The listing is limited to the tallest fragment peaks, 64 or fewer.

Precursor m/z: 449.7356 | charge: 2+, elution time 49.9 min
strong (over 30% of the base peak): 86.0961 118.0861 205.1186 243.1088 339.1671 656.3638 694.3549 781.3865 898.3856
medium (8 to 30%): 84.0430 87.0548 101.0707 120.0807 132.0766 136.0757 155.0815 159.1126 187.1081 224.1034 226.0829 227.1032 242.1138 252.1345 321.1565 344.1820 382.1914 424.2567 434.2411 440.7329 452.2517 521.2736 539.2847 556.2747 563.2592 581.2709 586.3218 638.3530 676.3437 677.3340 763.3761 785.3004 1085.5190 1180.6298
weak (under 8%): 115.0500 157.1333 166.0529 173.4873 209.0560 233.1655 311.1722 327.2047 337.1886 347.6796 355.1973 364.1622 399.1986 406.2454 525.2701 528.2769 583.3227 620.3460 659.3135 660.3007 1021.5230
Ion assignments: 118.0861 y1 +V, 205.1186 y2 +S, 656.3638 y7, 243.1088 b2 +NQ, 581.2709 b6, 694.3549 b7 +L, 781.3865 b8 +S, 187.1081 y2-H2O, 638.3530 y7-H2O, 226.0829 b2-NH3, 563.2592 b6-H2O, 676.3437 b7-H2O, 677.3340 b7-NH3, 763.3761 b8-H2O, 87.0548 a1, 440.7329 p-H2O^2, 155.0815 internal PG, 224.1034 internal PGS-H2O, 242.1138 internal PGS, 252.1345 internal PPG, 339.1671 internal PPGS, 355.1973 internal PGSL, 452.2517 internal PPGSL, 539.2847 internal PPGSLS, 86.0961 imm. L/I, 101.0707 imm. Q
Suggested sequence: NQPPGSLSV (99%)
Modified residues: none | Molecular formula: C38H63N11O14 | Theoretical neutral mass: 897.4556 Da | Intensity explained: 60% | Bonds covered: 4 of 8 | Protein match: Zinc finger MIZ domain-containing protein 1 (ZMIZ1, Q9ULJ6) | Observed mass: 897.457 Da | Order not shown by the fragments: N1-Q2, P3-S6

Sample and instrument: The sample material stems from Homo sapiens. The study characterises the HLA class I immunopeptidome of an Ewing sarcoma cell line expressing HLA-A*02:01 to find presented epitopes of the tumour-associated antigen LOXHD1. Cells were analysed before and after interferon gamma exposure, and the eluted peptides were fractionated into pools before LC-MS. Conditions of this sample: run type: fraction series; strain: SK-N-MC expressing HLA-A*02:01; material: cells; health: Ewing sarcoma; treatment: untreated; extract: HLA class I peptides (bb7.2 immunoprecipitation); fraction: 3. Take into account that no protease digestion was applied to these peptides. Run on Orbitrap Fusion.